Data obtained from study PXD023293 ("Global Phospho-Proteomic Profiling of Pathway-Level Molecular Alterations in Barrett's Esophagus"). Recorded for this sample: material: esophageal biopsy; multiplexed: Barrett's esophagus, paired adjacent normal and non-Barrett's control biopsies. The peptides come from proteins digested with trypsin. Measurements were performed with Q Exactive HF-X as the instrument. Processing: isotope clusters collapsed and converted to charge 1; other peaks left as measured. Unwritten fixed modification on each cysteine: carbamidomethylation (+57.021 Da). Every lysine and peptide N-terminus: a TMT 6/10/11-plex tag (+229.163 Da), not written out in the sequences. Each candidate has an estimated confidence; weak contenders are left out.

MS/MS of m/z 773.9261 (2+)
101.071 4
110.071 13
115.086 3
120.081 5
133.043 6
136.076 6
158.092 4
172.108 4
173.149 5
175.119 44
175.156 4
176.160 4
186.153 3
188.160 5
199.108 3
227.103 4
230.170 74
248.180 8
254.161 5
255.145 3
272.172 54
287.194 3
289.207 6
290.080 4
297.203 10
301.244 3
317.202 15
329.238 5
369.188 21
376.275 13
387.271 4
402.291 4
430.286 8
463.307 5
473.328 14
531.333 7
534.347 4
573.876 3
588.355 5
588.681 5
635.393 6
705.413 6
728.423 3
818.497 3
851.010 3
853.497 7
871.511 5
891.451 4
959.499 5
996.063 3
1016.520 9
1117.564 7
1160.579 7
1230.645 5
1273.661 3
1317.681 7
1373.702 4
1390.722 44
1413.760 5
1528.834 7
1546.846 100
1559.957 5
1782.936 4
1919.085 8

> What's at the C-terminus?
Arginine (R)

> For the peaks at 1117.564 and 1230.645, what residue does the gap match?
That is a gap of 113.081, so it matches leucine or isoleucine (L/I) (residue mass 113.084).

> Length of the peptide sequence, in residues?
12 residues in total.

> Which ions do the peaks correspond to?
prec at 1546.846, intact tag at 230.170, y1 at 175.119, b1 at 317.202, y9 at 1016.520, b2 at 430.286, b3 at 531.333, y10 at 1117.564, b7-18 at 853.497, b9 at 1160.579, immonium C(cam) at 133.043, a1 at 289.207, b4 at 588.355, y8 at 959.499, y11 at 1230.645, b7 at 871.511, y1-17 at 158.092, y3 at 387.271, a2 at 402.291, b10 at 1273.661

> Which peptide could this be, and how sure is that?
SLTGPSVCELVR - confident